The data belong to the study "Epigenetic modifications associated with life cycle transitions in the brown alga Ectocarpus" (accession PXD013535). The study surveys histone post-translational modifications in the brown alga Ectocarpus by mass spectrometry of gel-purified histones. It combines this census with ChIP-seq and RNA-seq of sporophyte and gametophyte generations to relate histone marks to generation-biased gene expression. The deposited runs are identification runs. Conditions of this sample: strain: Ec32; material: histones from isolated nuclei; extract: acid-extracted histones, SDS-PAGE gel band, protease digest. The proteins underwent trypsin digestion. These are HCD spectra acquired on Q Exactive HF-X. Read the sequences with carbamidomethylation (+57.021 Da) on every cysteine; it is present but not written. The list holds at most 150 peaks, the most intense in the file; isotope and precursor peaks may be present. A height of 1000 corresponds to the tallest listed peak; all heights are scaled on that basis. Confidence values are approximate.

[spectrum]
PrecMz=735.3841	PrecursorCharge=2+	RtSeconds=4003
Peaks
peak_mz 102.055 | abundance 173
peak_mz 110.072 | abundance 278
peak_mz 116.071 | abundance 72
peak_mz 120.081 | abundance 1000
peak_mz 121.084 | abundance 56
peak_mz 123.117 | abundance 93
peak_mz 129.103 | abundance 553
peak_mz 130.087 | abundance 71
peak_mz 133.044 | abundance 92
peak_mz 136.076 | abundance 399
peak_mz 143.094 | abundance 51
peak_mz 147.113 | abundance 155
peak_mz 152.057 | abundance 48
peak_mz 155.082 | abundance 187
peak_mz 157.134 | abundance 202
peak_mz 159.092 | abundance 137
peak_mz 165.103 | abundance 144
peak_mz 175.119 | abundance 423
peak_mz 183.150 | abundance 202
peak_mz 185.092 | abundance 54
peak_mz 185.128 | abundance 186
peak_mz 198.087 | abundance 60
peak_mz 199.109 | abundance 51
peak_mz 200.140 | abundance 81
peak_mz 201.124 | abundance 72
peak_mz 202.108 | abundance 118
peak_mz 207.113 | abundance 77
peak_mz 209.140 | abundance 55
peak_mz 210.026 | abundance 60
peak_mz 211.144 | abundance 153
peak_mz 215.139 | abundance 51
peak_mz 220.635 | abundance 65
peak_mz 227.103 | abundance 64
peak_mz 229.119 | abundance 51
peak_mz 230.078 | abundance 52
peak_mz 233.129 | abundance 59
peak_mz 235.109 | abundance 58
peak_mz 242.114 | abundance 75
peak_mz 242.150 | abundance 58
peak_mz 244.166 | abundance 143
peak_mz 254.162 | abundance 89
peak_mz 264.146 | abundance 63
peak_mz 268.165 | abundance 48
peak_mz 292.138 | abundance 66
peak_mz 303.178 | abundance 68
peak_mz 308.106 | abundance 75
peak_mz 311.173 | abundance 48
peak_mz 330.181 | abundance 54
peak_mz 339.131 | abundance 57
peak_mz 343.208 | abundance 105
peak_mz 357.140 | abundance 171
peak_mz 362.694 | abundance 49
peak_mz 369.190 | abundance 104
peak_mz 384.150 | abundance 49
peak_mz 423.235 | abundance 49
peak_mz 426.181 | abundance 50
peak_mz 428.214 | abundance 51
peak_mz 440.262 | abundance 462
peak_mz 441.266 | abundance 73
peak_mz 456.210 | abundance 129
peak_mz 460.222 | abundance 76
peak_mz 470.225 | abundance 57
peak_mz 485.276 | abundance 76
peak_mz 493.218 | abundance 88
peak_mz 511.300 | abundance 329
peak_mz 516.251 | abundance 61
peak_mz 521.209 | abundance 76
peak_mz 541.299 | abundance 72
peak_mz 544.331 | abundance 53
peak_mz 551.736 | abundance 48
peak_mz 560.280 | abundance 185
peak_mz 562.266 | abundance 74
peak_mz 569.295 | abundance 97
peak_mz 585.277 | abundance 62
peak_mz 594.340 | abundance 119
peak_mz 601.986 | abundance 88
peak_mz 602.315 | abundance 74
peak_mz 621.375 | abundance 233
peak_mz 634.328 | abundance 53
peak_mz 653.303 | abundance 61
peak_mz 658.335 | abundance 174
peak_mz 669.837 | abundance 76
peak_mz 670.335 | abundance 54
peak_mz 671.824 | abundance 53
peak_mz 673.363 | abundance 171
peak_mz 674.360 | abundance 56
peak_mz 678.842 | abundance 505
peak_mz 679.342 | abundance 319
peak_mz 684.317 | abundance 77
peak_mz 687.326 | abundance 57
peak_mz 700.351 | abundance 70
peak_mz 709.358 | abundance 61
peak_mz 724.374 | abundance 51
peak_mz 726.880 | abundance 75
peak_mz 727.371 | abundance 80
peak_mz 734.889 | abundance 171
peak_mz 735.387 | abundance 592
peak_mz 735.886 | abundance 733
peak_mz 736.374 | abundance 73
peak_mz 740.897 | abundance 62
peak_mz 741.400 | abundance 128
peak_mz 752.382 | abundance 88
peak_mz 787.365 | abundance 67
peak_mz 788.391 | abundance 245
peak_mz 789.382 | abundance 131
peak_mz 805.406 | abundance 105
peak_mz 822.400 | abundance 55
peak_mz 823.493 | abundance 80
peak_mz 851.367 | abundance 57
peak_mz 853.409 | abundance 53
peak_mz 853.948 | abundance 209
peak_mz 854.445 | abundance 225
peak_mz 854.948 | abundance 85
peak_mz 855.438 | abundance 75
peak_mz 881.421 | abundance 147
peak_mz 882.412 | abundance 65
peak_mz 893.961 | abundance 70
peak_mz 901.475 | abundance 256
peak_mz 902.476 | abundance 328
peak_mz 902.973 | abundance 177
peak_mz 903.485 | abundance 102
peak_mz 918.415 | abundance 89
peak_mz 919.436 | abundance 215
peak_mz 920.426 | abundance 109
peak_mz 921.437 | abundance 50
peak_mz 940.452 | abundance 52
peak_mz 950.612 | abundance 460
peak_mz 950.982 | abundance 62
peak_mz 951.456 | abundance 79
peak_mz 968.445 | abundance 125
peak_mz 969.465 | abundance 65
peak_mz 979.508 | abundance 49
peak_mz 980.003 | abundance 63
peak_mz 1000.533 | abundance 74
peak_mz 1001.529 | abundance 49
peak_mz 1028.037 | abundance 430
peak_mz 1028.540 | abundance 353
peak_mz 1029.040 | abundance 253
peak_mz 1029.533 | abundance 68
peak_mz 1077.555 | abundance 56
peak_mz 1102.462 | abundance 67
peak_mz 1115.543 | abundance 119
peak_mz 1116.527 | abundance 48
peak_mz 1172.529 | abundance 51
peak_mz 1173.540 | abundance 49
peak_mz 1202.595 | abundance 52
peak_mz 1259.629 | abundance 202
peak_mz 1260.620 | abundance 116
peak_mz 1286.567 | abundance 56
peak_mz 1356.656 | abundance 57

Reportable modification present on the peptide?
No modification to report.

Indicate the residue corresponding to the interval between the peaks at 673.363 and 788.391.
Here the gap is 115.028, a match for aspartate (D) with its residue mass of 115.027.

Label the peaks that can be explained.
102.055 (immonium E); 175.119 (y1); 183.150 (a2); 211.144 (b2); 268.165 (b3); 303.178 (y3); 470.225 (b5); 541.299 (a6); 560.280 (y6); 569.295 (b6); 669.837 (y14-H2O++); 670.335 (y14-H2O++ M+1); 673.363 (y7); 678.842 (y14++); 679.342 (y14++ M+1); 735.387 (precursor++); 735.886 (precursor++ M+1); 788.391 (y8); 901.475 (y9); 1202.595 (y12); 1259.629 (y13)

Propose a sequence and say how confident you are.
LPGSDVLDLGAEGAR - 0.99